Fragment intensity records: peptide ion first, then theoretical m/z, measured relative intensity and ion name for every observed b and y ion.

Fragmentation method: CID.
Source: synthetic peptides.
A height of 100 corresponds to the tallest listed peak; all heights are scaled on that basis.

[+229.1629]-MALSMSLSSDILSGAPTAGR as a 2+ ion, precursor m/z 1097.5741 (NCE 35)
361.211 18 b1
404.225 7 y4
432.248 32 b2
501.278 24 y5
529.285 2 y11^2
545.332 36 b3
572.315 9 y6
572.801 2 y12^2
616.318 1 y13^2
629.337 14 y7
632.364 33 b4
716.369 31 y8
763.404 22 b5
781.896 1 y16^2
825.412 3 y17^2
829.453 27 y9
850.436 38 b6
881.954 3 y18^2
917.472 4 y19^2
942.537 100 y10
963.520 24 b7
1050.552 27 b8
1057.564 24 y11
1137.584 4 b9
1144.596 25 y12
1231.628 55 y13
1252.611 80 b10
1344.712 26 y14
1365.696 24 b11
1431.744 45 y15
1478.780 22 b12
1562.784 26 y16
1565.812 8 b13
1622.833 6 b14
1649.816 44 y17
1693.870 21 b15
1762.900 16 y18
1833.938 18 y19
1963.008 1 b18

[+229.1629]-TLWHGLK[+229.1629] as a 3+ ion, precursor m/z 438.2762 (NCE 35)
331.218 2 b1
342.224 26 y4^2
376.276 24 y1
384.224 50 b4^2
412.734 38 b5^2
444.302 5 b2
469.276 11 b6^2
489.360 22 y2
491.805 1 y6^2
546.381 100 y3
630.381 22 b3
683.440 3 y4

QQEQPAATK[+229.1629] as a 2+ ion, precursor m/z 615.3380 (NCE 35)
257.124 3 b2
358.729 7 y5^2
376.276 21 y1
386.167 9 b3
422.758 4 y6^2
477.323 35 y2
487.279 9 y7^2
514.226 14 b4
548.361 18 y3
551.309 6 y8^2
619.398 1 y4
682.315 2 b6
716.450 100 y5
753.353 4 b7
844.509 7 y6
854.400 2 b8
973.552 7 y7

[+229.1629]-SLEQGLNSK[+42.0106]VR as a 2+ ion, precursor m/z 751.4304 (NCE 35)
274.187 6 y2
317.202 44 b1
408.240 2 y7^2
430.286 44 b2
444.293 8 y3
472.270 4 y8^2
531.325 38 y4
559.329 91 b3
593.333 2 y10^2
645.368 28 y5
664.375 1 b10^2
687.387 56 b4
744.409 100 b5
758.452 8 y6
815.473 55 y7
857.493 33 b6
943.532 63 y8
971.536 29 b7
1058.568 37 b8
1072.575 25 y9
1185.659 9 y10
1228.673 9 b9
1327.742 15 b10

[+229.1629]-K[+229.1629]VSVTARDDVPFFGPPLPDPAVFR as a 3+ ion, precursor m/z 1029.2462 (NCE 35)
554.811 1 y10^2
587.428 4 b1
589.346 41 y5
600.895 1 b7^2
658.409 7 b8^2
686.497 2 b2
715.922 22 b9^2
765.456 5 b10^2
773.529 1 b3
778.917 2 y14^2
801.425 4 y7
828.451 1 y15^2
872.597 4 b4
885.964 5 y16^2
887.517 4 b12^2
914.509 4 y8
943.478 5 y17^2
961.051 8 b13^2
973.645 4 b5
989.562 7 b14^2
1011.562 14 y9
1038.088 3 b15^2
1044.682 1 b6
1057.047 1 y19^2
1086.615 2 b16^2
1107.571 1 y20^2
1108.615 3 y10
1143.156 3 b17^2
1157.105 1 y21^2
1165.636 3 y11
1200.783 1 b7
1249.196 100 b19^2
1250.155 22 y23^2
1312.705 1 y12
1315.810 1 b8
1430.837 5 b9
1456.310 2 b23^2
1529.905 4 b10
1556.826 3 y14
1626.958 1 b11
1655.894 3 y15
1770.921 1 y16
1978.116 1 b14